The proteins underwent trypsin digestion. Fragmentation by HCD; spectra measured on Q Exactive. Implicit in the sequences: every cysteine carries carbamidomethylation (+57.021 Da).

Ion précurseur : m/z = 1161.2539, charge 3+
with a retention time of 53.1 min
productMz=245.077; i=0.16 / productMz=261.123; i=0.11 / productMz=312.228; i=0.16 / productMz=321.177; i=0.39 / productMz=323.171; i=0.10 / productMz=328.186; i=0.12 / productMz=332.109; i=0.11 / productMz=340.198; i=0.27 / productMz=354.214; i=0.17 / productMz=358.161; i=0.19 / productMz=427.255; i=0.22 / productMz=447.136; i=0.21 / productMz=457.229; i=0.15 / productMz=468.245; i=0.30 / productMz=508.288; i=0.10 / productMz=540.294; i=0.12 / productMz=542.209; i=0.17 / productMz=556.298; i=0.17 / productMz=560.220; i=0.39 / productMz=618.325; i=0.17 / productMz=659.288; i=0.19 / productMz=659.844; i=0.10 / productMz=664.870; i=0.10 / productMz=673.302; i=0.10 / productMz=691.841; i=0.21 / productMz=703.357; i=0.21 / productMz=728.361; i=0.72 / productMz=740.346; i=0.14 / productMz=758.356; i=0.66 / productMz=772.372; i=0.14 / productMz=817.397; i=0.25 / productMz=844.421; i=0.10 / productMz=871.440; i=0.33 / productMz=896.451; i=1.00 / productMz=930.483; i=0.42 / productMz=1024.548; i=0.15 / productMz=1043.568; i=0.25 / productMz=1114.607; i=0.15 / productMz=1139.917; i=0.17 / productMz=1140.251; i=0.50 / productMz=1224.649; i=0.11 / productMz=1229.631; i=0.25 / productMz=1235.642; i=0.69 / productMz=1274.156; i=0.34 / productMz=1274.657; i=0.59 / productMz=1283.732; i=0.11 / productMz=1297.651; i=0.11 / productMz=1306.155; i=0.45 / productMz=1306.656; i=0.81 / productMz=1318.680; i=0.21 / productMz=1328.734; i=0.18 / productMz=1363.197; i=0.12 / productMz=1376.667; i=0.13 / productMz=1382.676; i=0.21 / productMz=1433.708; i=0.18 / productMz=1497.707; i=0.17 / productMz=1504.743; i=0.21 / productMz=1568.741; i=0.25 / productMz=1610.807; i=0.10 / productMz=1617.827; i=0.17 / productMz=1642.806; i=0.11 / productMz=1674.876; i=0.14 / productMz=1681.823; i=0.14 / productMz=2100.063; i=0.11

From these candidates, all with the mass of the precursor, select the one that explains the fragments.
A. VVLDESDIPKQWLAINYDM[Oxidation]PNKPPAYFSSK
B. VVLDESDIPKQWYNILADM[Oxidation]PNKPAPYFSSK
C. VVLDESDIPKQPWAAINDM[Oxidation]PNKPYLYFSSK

B. Match counts for b and y ions: 17 for A, 21 for B and 9 for C.

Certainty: 0.99
Explained peaks:
m/z 321.177: y3
m/z 468.245: y4
m/z 728.361: y6
m/z 896.451: y8
m/z 1024.548: y9
m/z 1235.642: y11
m/z 618.325: y11++
m/z 1382.676: y12
m/z 691.841: y12++
m/z 1497.707: y13
m/z 1568.741: y14
m/z 1681.823: y15
m/z 1306.155: y22++
m/z 312.228: b3
m/z 427.255: b4
m/z 556.298: b5
m/z 758.356: b7
m/z 871.440: b8
m/z 1224.649: b11
m/z 844.421: b14++
m/z 2100.063: b18
m/z 1318.680: y12-CH4SO
m/z 659.844: y12-CH4SO++
m/z 1433.708: y13-CH4SO
m/z 1504.743: y14-CH4SO
m/z 1617.827: y15-CH4SO
m/z 1274.156: y22-CH4SO++
m/z 1297.651: y22-NH3++
m/z 740.346: b7-H2O
m/z 1139.917: prec-CH4SO+++
m/z 245.077: DE internal
m/z 261.123: PY internal
m/z 328.186: VLD internal
m/z 332.109: DES internal
m/z 340.198: PNK internal
m/z 354.214: PKQ internal
m/z 358.161: LDE internal
m/z 447.136: DESD internal
m/z 457.229: VLDE internal
m/z 508.288: PNKPA internal
m/z 540.294: PKQW internal
m/z 703.357: PKQWY internal
m/z 817.397: PKQWYN internal
m/z 1140.251: prec-CH4SO+++ M+1
m/z 1274.657: y22-CH4SO++ M+1
m/z 1306.656: y22++ M+1